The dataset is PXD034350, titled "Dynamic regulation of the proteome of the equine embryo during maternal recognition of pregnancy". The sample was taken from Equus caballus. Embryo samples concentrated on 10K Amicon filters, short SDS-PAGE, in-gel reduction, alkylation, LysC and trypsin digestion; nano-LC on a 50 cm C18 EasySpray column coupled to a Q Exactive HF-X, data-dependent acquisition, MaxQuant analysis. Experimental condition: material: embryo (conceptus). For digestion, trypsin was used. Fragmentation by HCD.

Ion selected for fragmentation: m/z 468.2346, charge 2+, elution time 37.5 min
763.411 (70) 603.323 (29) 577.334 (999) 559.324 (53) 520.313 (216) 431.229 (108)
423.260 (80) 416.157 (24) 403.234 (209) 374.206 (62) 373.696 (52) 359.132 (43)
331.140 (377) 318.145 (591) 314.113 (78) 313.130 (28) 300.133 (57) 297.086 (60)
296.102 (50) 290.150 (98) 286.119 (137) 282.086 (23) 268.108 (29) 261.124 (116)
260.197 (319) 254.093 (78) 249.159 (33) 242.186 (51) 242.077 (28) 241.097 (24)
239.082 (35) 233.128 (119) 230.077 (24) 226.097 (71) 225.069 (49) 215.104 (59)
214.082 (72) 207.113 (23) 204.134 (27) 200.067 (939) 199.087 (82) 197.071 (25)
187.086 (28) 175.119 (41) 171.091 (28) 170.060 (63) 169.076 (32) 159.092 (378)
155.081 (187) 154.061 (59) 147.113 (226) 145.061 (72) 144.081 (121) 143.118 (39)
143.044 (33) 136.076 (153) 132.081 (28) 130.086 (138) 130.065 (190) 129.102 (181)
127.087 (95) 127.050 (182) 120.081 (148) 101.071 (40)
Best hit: (cam)-DWGPYLK
Estimated probability: 50%
Not ruled out: D(cam)WGPYLK (35%)
Precursor neutral mass: 934.455 Da
Fragment ions under the best match: 129.102 = y1-H2O+, 130.086 = y1-NH3+, 136.076 = imm. Y, 145.061 = a1+, 147.113 = y1+, 159.092 = imm. W, 242.186 = y2-H2O+, 260.197 = y2+, 318.145 = internal GPY, 331.140 = a2+, 359.132 = b2+, 373.696 = y6-NH3++, 374.206 = internal PYL, 416.157 = b3+, 423.260 = y3+, 431.229 = internal GPYL, 520.313 = y4+, 577.334 = y5+, 763.411 = y6+